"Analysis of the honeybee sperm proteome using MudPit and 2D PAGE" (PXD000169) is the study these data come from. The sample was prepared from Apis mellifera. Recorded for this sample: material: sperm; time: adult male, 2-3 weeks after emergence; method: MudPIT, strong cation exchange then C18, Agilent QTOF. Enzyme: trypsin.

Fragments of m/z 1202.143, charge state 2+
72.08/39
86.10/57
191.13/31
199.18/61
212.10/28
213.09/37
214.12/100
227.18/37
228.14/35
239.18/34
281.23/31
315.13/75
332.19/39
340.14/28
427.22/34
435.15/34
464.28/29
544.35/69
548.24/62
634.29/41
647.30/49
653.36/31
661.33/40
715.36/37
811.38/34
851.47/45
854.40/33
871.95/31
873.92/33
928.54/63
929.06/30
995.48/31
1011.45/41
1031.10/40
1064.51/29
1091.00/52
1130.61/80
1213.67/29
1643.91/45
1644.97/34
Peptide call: DIDGFLVGGASLKPDFVQIVNAK
ID confidence: 0.90
Alternatives: none
Molecular formula: C110H175N27O33 | Explained intensity: 35% | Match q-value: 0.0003 | Protein: Triosephosphate isomerase (Tpi, A4ZXC4) | Protein's organism: Apis mellifera | Neutral mass: 2402.271 Da | Order not fixed by the main ion series: D1-F5, G8-K13, P14-Q18, I19-V20, N21-K23
Assigned peaks:
72.08/39 [imm. V]
86.10/57 [imm. L/I]
191.13/31 [unassigned]
199.18/61 [unassigned]
212.10/28 [unassigned]
213.09/37 [unassigned]
214.12/100 [int VGG]
227.18/37 [unassigned]
228.14/35 [unassigned]
239.18/34 [unassigned]
281.23/31 [unassigned]
315.13/75 [unassigned]
332.19/39 [y3]
340.14/28 [unassigned]
427.22/34 [unassigned]
435.15/34 [unassigned]
464.28/29 [unassigned]
544.35/69 [y5]
548.24/62 [b5]
634.29/41 [unassigned]
647.30/49 [unassigned]
653.36/31 [unassigned]
661.33/40 [b6]
715.36/37 [unassigned]
811.38/34 [unassigned]
851.47/45 [unassigned]
854.40/33 [unassigned]
871.95/31 [unassigned]
873.92/33 [unassigned]
928.54/63 [y18++]
929.06/30 [unassigned]
995.48/31 [unassigned]
1011.45/41 [unassigned]
1031.10/40 [unassigned]
1064.51/29 [unassigned]
1091.00/52 [unassigned]
1130.61/80 [y10]
1213.67/29 [unassigned]
1643.91/45 [y16]
1644.97/34 [unassigned]